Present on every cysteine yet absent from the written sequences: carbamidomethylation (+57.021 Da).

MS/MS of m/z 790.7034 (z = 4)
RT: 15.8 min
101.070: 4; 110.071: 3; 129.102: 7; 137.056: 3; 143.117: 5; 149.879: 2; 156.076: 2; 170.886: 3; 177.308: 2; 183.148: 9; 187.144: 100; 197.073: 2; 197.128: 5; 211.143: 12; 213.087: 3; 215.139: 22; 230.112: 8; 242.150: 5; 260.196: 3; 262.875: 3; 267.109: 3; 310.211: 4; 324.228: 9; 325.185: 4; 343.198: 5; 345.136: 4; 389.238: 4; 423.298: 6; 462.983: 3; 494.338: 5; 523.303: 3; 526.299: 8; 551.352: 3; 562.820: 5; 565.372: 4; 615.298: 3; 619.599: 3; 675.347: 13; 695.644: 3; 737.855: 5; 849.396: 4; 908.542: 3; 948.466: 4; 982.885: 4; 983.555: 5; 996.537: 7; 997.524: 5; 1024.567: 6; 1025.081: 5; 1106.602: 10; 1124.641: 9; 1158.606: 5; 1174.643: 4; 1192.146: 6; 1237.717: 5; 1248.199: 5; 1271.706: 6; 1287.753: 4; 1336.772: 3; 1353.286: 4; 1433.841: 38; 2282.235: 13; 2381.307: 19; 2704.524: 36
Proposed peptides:
#1 TLAGLPLLVAYKEDEIPVLKDELIHELK [very high, 99%]
Modified residues: none; Calculated mass: 3158.7843 Da; Matched intensity: 69%; Bond coverage: 14 of 27; Measured neutral mass: 3158.784 Da; Order not fixed by the main ion series: T1-L2, A3-G4, P6-L8, A10-Y11, K12-I16, D21-I24, L27-K28
Fragment ions: a2+ = 187.144, y12+ = 1433.841, y23+ = 2704.524, b2+ = 215.139, y20+ = 2381.307, y19+ = 2282.235, int(LP) = 211.143, int(LP-CO) = 183.148, int(LPL) = 324.228, y9+ = 1124.641, y4+ = 526.299, y8+ = 996.537, y1-H2O+ = 129.102, y17++ = 1024.567, int(PLLV) = 423.298, b2-H2O+ = 197.128, int(LAG) = 242.150, y9++ = 562.820, b4+ = 343.198, y10+ = 1237.717, int(IPV) = 310.211, b4-H2O+ = 325.185, y3+ = 389.238, y11+ = 1336.772, int(HE) = 267.109, y2+ = 260.196, Imm-H = 110.071

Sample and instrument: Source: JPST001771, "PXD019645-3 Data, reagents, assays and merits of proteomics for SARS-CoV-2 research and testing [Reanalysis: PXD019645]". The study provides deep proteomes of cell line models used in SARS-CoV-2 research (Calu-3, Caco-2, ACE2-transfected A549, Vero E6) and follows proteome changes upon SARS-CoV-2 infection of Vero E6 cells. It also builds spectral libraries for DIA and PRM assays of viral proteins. Digested with trypsin. Mass spectrometer: Orbitrap Fusion Lumos.